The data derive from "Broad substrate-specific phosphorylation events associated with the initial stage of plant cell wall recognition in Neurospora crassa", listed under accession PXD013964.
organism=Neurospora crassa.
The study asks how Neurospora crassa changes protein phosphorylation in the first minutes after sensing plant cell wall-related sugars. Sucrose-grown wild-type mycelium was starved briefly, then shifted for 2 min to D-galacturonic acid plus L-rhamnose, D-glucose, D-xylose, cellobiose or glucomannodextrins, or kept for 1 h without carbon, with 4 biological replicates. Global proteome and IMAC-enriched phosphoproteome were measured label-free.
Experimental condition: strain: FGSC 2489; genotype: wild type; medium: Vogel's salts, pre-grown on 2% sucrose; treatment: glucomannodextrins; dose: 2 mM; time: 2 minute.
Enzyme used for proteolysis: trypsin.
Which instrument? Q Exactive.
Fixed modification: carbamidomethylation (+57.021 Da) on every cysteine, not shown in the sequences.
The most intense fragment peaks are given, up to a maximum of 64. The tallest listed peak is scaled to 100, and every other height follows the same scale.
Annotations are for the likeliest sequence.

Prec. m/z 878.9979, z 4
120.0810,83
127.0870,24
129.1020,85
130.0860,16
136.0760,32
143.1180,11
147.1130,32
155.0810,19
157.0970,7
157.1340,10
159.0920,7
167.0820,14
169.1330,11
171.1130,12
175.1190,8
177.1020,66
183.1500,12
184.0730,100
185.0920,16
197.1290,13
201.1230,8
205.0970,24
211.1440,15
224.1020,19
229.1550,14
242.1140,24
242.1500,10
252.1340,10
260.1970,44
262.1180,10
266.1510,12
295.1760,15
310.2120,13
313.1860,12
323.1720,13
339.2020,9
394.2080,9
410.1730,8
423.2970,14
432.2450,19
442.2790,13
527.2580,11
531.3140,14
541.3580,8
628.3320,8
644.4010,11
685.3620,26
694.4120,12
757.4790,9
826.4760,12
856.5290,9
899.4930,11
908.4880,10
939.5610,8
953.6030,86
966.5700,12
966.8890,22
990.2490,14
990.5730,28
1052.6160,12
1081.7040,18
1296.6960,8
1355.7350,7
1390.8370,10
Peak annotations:
y(1) +K 147.11
y(2) +L 260.20
y(4) +GD 432.25
y(5) +V 531.31
y(6) +L 644.40
y(7) +L 757.48
y(9) +PV 953.60
y(10) +K 1081.70
y(10)²⁺ 541.36
y(26)³⁺ 966.57
y(27)³⁺ +A 990.25
b(2) +GF 205.10
b(3) +G 262.12
y(1)-H2O 129.10
y(1)-NH3 130.09
b(6)-H2O 527.26
a(2) 177.10
internal GP-CO 127.09
internal VA-CO 143.12
internal GP 155.08
internal VG 157.10
internal PS-H2O 167.08
internal PV-CO 169.13
internal VA 171.11
internal PS 185.09
internal PV 197.13
internal SI 201.12
internal GPS-H2O 224.10
internal GPS 242.11
internal AGI 242.15
internal PVL 310.21
internal PVLL 423.30
immonium F 120.08
immonium Y 136.08
Candidate: GFGPSVAGIVVYRGLYFGLYDSIKPVLLVGDLK
Probability correct: 90%
Formula: C169H262N38O43 | Theoretical neutral mass: 3511.9483 Da | Intensity explained: 64% | Backbone bonds with an ion: 12 of 32 | Protein: ADP,ATP carrier protein (aac, P02723) | Residues: 183-215 | Taxon: Neurospora crassa